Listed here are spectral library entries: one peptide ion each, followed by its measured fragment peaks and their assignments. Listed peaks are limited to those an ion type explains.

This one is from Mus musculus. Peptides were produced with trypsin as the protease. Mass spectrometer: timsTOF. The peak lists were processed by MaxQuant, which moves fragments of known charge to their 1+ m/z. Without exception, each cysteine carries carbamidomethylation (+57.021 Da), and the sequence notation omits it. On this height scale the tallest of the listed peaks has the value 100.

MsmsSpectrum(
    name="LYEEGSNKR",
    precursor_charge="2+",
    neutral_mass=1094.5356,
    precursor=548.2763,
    Mz=np.array([84.045, 84.082, 86.097, 102.056, 112.087, 136.076, 175.119, 249.160, 265.120, 277.155, 293.113, 303.215, 345.681, 406.198, 504.289, 561.311, 672.337, 690.355, 801.384, 819.397, 982.462, 1095.548]),
    relInt=np.array([5, 16, 63, 1, 1, 77, 19, 98, 7, 36, 10, 2, 2, 5, 4, 38, 1, 50, 29, 100, 47, 39]),
    label=["E-18 immonium", "K-17 immonium", "L/I immonium", "E immonium", "R-17 immonium", "Y immonium", "y1", "a2", "internal YE-28", "b2", "internal YE", "y2", "y6(2+)", "b3", "y4", "y5", "y6-18", "y6", "y7-18", "y7", "y8", "parent"]
)
Estimated confidence: very strong, 99%